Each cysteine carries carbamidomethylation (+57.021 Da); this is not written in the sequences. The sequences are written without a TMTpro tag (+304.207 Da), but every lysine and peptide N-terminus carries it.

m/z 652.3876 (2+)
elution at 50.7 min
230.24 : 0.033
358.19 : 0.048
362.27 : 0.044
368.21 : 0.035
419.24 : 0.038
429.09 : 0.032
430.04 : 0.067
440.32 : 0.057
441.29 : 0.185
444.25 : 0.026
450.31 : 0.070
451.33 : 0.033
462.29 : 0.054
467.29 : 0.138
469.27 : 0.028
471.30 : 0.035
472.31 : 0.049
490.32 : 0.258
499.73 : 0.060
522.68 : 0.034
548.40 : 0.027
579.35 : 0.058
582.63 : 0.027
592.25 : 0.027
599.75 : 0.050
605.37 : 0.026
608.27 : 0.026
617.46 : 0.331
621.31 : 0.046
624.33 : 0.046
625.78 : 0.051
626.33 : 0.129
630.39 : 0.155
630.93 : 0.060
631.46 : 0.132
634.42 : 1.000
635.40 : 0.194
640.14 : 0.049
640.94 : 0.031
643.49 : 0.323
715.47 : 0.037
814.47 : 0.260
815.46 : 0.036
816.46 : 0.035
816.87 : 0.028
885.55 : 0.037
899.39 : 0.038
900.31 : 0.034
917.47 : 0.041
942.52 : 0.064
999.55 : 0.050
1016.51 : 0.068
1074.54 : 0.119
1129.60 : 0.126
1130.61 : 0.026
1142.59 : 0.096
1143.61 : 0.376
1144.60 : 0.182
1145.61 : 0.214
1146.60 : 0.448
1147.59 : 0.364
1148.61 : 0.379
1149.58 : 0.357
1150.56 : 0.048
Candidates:
- GGAPGATTVLR | 0.99
PTMs: only the fixed ones
Calculated monoisotopic mass: 1302.7580 Da
Bond coverage: 8 of 10
Protein's organism: Streptomyces formicae
Observed mass: 1302.761 Da
Order not shown by the fragments: P4-A6
Peak identities:
643.49  precursor-H2O++
814.47  y8
490.32  b3
626.33  b5-H2O
1129.60  b10
1016.51  b9
942.52  y10
462.29  a3
472.31  b3-H2O
362.27  b1
917.47  b8
419.24  b2
899.39  b8-H2O
885.55  y9
715.47  b6
815.46  y8 isotope
471.30  y4-NH3
816.46  b7
1130.61  b10 isotope

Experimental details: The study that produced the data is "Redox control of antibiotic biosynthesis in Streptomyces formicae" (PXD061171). Taxonomy: Streptomyces formicae. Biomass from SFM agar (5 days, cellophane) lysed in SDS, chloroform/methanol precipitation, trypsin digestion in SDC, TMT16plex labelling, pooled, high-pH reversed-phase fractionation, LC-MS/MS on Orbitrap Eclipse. The protease used was trypsin. Instrument: Orbitrap Eclipse (fragmentation by CID). Fragment masses are of low resolution, good to about 0.5 m/z.